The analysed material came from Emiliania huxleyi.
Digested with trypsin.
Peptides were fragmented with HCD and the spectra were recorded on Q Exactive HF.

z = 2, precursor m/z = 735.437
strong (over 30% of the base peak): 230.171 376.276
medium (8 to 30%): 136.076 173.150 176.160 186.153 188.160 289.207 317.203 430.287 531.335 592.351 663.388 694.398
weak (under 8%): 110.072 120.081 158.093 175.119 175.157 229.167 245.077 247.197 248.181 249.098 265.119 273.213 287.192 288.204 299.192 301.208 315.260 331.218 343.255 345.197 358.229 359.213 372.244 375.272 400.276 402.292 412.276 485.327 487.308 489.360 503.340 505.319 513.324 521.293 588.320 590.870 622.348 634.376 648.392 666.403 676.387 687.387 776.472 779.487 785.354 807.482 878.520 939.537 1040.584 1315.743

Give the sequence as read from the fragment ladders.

A neutral mass of 1468.859 Da follows from the precursor at m/z 735.437 with charge 2+.

The y series goes from the C-terminus, and its starting value is water plus a proton (19.018):
y1 376.276: +357.258 = K(+229.16)
y2 505.319: +129.043 = E
y3 592.351: +87.032 = S
y4 663.388: +71.037 = A
y5 776.472: +113.084 = L/I
y6 939.537: +163.065 = Y
y7 1040.584: +101.047 = T
Subtracting the last y ion from MH+: 429.28 = possibly L/I + S, or T + V, after taking off the terminal +229.16

The b series goes from the N-terminus, and its starting value is a proton (1.007):
b1 317.203: +316.196 = S with the terminal +229.16
b2 430.287: +113.084 = L/I
b3 531.335: +101.048 = T
b4 694.398: +163.063 = Y
b5 807.482: +113.084 = L/I
b6 878.520: +71.038 = A
From the last b ion to the whole peptide (MH+ - H2O): 573.34 = unidentified residues

The peptide (+229.16)-SLTYIASEK(+229.16) is the match, with a theoretical mass of 1468.854 Da. Note that the steps do not separate L from I.

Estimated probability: 99%
Ion assignments: 230.171 is whole tag; 376.276 is y1; 317.203 is b1; 531.335 is b3; 430.287 is b2; 663.388 is y4; 136.076 is Y immonium; 694.398 is b4; 592.351 is y3; 289.207 is a1; 807.482 is b5; 402.292 is a2; 487.308 is y2-H2O; 513.324 is b3-H2O; 676.387 is b4-H2O; 878.520 is b6; 666.403 is a4; 939.537 is y6; 776.472 is y5; 505.319 is y2; 503.340 is a3; 412.276 is b2-H2O; 1040.584 is y7; 779.487 is a5; 265.119 is internal TY